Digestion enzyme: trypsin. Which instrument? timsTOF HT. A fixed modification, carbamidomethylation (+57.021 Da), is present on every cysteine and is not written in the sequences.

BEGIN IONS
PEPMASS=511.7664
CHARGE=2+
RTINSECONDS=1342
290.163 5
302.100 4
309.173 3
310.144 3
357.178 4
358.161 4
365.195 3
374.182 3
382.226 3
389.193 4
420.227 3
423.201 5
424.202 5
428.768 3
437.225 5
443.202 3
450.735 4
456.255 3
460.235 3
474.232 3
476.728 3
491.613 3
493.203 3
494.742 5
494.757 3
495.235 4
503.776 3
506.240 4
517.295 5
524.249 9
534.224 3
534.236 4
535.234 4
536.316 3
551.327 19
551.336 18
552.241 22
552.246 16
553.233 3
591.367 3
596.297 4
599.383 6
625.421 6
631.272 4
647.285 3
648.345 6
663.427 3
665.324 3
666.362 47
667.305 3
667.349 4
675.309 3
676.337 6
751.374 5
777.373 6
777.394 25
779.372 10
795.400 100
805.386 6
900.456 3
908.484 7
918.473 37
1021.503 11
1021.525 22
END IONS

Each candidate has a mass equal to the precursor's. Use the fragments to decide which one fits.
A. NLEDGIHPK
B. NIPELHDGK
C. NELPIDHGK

Answer: A

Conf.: firm
Assignments: 302.100 = int(EDG), 357.178 = b3, 358.161 = int(LED), 389.193 = y7-H2O²⁺, 423.201 = int(DGIH), 551.327 = y5, 648.345 = y6-H2O, 666.362 = y6, 751.374 = a7, 777.394 = y7-H2O, 779.372 = b7, 795.400 = y7, 908.484 = y8